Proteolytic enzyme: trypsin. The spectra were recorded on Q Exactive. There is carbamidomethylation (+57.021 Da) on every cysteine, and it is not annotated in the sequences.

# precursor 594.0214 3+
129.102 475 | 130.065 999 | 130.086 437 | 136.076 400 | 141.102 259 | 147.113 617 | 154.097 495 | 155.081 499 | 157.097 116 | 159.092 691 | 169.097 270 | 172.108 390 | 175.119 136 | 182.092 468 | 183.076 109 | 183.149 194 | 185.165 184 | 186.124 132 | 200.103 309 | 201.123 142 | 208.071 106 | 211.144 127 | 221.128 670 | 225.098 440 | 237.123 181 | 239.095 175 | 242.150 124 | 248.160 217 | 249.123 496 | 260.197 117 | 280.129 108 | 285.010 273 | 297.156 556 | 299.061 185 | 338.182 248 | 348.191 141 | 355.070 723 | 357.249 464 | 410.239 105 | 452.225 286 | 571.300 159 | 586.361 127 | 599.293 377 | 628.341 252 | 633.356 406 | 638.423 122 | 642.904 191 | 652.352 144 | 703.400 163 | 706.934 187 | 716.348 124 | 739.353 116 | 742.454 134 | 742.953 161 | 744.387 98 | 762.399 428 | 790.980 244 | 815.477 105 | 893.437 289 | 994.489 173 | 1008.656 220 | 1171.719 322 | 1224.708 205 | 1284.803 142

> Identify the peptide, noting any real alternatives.
QAPAQLYTLRPALPLK
How sure: 99%

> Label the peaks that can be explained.
147.113 = y(1); 297.156 = b(3); 129.102 = y(1)-H2O; 182.092 = b(2)-H2O; 357.249 = y(3); 130.086 = y(1)-NH3; 136.076 = immonium Y; 172.108 = a(2); 1171.719 = y(10); 200.103 = b(2); 790.980 = y(14)^2; 1008.656 = y(9); 642.904 = y(11)^2; 706.934 = y(12)^2; 703.400 = b(13)-H2O^2; 742.953 = y(13)^2 M+1; 1284.803 = y(11); 742.454 = y(13)^2; 586.361 = y(10)^2; 638.423 = y(6); 260.197 = y(2); 183.076 = b(2)-NH3; 280.129 = b(3)-NH3; 410.239 = internal-PAQL

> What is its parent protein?
Bifunctional purine biosynthesis protein ATIC (atic, A0A8C4HZM3), residues 218 to 233.